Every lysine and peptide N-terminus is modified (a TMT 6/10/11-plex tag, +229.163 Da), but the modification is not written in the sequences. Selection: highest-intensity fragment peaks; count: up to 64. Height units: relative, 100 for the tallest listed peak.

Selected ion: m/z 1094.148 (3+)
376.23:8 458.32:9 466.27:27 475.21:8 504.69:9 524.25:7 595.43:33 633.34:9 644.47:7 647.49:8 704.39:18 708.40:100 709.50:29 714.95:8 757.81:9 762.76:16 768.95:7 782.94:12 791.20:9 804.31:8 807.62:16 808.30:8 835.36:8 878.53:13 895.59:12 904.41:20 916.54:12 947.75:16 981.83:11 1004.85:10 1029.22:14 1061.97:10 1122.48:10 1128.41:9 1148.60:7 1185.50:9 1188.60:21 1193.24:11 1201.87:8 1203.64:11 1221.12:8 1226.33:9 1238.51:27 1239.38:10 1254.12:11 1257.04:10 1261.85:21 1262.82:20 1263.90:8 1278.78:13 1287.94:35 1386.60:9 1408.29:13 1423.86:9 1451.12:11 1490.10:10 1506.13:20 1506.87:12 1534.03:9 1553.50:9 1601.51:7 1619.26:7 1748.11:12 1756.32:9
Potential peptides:
  IDDMSLDELDELEDS(ph)EDEAVLEQYR (near certain)
Formula: C131[13C]4H212N30[15N]O59PS
Calculated monoisotopic mass: 3279.4105 Da
Matched intensity: 48%
Protein: Phosducin-like protein 2 (PhLP2, Q8MR62)
Location: 59-83
Measured neutral mass: 3279.422 Da
Ion assignments:
| m/z | ion |
|---|---|
| 466.27 | y(3) |
| 595.43 | y(4) |
| 708.40 | y(5) |
| 807.62 | y(6) |
| 878.53 | y(7) |
| 504.69 | y(8)^2+ |
| 458.32 | b(2) |
| 704.39 | b(4) |
| 904.41 | b(6) |
| 1148.60 | b(8) |
| 1261.85 | b(9) |
| 1408.29 | b(22)^2+ |
| 782.94 | y(13)-H3PO4^2+ |
| 1193.24 | b(18)-H2O^2+ |
| 1188.60 | b(19)-H3PO4^2+ |
| 1238.51 | b(20)-H3PO4^2+ |
| 1122.48 | y(9) or y(18)-H2O^2+ |
| 1061.97 | p-H3PO4^3+ |
| 709.50 | y(5) isotope |
| 1262.82 | b(9) isotope |

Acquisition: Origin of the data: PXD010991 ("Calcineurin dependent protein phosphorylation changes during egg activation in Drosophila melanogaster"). The origin of the sample is Drosophila melanogaster. The study examines how the calcium-activated phosphatase calcineurin regulates protein phosphorylation and abundance during egg stimulation in Drosophila. Mature oocytes and activated unfertilized eggs from control females and from females with germline calcineurin perturbation (CanB2 knockdown or constitutively active CnA) were compared by TMT10plex-labelled global proteomics and TiO2-enriched phosphoproteomics. Sample details: material: mature oocytes and activated unfertilized eggs (mixed in TMT set); extract: global proteome (high-pH reversed-phase fractions combined); mixed conditions: control and calcineurin-perturbed germline, oocyte and activated egg. The digesting enzyme was trypsin. The peptides were measured on Orbitrap Fusion. MS2 resolution: low (0.5 m/z tolerance).